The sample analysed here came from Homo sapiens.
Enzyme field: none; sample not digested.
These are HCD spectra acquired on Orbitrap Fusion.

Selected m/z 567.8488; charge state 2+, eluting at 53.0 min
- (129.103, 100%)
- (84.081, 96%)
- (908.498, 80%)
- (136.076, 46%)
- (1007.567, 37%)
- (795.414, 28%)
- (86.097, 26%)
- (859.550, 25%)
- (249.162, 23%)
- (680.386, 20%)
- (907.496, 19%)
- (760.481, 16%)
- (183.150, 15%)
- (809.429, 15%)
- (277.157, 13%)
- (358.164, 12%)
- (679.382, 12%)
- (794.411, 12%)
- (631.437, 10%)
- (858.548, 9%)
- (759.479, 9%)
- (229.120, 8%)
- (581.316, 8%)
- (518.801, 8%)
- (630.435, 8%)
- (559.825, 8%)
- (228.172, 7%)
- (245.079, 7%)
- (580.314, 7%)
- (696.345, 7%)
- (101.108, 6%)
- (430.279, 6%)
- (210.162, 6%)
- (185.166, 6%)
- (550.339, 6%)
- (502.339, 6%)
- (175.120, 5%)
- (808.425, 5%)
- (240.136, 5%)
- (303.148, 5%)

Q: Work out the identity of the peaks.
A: 84.08 -> imm(K-NH3) | 86.10 -> imm(L/I) | 101.11 -> imm(K) | 136.08 -> imm(Y) | 249.16 -> a(2) | 277.16 -> b(2) | 502.34 -> y(4) | 630.44 -> y(5) | 759.48 -> y(6) | 858.55 -> y(7)

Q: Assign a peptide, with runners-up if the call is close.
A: YLVEKIIRT (99%)
Likely interfering peptide: KVIDEIYRV (2+), giving 228.17 -> b(2) | 550.34 -> y(4) | 679.38 -> y(5) | 794.41 -> y(6) | 907.50 -> y(7)